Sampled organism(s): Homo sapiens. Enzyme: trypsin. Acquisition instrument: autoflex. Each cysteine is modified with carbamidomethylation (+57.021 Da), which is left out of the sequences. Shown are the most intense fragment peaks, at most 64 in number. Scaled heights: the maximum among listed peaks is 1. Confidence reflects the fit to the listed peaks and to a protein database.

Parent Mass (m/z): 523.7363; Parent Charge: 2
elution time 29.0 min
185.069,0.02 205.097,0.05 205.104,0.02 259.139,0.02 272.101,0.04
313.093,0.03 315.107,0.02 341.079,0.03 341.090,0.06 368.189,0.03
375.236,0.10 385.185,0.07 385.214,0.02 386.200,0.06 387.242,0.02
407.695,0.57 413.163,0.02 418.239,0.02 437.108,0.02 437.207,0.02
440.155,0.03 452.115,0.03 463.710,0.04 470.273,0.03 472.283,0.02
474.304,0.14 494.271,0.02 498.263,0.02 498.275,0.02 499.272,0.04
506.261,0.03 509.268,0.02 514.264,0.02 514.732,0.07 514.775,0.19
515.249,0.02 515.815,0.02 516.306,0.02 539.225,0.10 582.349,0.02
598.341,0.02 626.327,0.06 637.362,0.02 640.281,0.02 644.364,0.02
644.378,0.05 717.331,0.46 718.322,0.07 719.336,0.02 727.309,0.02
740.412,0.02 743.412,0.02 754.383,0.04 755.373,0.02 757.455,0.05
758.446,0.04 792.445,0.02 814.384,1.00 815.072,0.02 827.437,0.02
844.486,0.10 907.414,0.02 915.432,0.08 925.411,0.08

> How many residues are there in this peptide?
Its length is 8 residues.

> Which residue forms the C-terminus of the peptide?
Arginine (R)

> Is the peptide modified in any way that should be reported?
Yes, list phosphorylation on Y4.

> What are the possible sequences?
MTPY(ph)VVTR - 0.99

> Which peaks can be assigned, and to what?
y6 814.384 | y6^2+ 407.695 | y5 717.331 | y4 474.304 | internal PY(ph)VV 539.225 | y3 375.236 | y7 915.432 | prec-18^2+ 514.732 | internal PY(ph) 341.090 | internal PY(ph)-28 313.093 | internal PY(ph)V 440.155 | y2-17 259.139

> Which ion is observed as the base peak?
The signal at m/z 814.384 is annotated y6: the last 6 residues (PYVVTR), charge 1+.

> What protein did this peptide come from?
Mitogen-activated protein kinase 8 (MAPK8, P45983), residues 182 to 189 (shared; other genes: 2).